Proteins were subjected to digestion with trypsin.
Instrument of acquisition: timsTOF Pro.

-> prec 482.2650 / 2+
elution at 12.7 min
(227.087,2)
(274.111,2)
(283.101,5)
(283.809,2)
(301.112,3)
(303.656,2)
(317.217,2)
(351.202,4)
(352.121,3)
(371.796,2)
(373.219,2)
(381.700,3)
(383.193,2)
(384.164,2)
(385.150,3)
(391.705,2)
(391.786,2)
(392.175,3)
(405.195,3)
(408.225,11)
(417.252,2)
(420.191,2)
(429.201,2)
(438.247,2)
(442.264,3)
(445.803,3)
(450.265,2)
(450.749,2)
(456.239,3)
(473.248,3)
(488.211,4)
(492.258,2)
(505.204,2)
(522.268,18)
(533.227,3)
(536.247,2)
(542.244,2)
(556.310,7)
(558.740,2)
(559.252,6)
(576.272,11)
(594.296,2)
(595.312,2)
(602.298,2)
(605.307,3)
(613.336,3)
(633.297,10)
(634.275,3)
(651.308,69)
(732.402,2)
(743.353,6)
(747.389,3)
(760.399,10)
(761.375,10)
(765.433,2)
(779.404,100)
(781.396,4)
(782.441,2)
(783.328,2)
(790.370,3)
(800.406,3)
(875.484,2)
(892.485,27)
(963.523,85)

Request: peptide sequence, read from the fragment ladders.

The neutral mass calculated from the precursor m/z 482.2650 and charge 2+ is 962.515 Da.

y series, C-terminal end first, starting from the mass of water plus a proton (19.018):
y? 351.202: +332.184 = an unread stretch
y? 408.225: +57.023 = G
y? 522.268: +114.043 = N
y? 651.308: +129.040 = E
y? 779.404: +128.096 = K
y? 892.485: +113.081 = L/I
Delta mass, final y ion to intact peptide (MH+): 71.04 = A

The b-ion series, read from the N-terminus, with a start of 1.007 (one proton):
b? 442.264: +441.257 = an unread stretch
b? 556.310: +114.046 = N
b? 613.336: +57.026 = G
b? 760.399: +147.063 = F
Taking water and the last b ion from MH+ leaves 185.11 = maybe G + K; order not shown

Putting the steps together: ALKENGF[185.11]. This is not a full sequence. L = Leu or Ile.

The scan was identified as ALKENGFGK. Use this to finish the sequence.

- GK: calculated 185.116, observed 185.11
Its calculated mass is 962.519 Da, and the precursor gives 962.515.

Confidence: firm
Fragment assignments: y7 = 779.404, precursor = 963.523, y6 = 651.308, y8 = 892.485, y5 = 522.268, y4 = 408.225, y6-18 = 633.297, b7 = 760.399, b5 = 556.310, ENG-18 internal = 283.101, y3 = 351.202, b8-17 = 800.406, b6 = 613.336, b4 = 442.264, y6-17 = 634.275, ENG internal = 301.112, a7 = 732.402, b6-18 = 595.312